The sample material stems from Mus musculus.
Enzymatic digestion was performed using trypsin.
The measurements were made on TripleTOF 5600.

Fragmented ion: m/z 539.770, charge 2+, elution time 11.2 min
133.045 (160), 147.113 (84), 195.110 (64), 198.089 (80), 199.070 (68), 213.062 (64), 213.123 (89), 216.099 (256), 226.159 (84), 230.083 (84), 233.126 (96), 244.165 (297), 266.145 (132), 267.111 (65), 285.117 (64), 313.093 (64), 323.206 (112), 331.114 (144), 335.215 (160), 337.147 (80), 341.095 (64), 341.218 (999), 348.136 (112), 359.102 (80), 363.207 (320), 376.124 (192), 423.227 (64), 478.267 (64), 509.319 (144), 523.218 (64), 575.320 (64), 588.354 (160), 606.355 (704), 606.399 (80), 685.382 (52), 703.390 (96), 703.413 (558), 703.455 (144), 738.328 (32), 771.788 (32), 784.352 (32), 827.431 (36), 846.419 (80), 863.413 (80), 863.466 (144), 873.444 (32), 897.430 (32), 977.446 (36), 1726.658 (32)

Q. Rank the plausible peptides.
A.
1. TNC(cam)PPPAPPK - very strong, 99%

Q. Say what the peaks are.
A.
mz,ion
147.113,y1
244.165,y2
341.218,y3
606.355,y6
703.413,y7
216.099,b2
376.124,b3
738.328,b7
323.206,y3-H2O
846.419,y8-NH3
198.089,b2-H2O
199.070,b2-NH3
359.102,b3-NH3
348.136,a3

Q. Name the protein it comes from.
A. Spermatogenesis-associated protein 20 (Spata20, Q80YT5), residues 55 to 64.

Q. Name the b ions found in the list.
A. b2, b3 and b7.

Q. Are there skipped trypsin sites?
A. None present.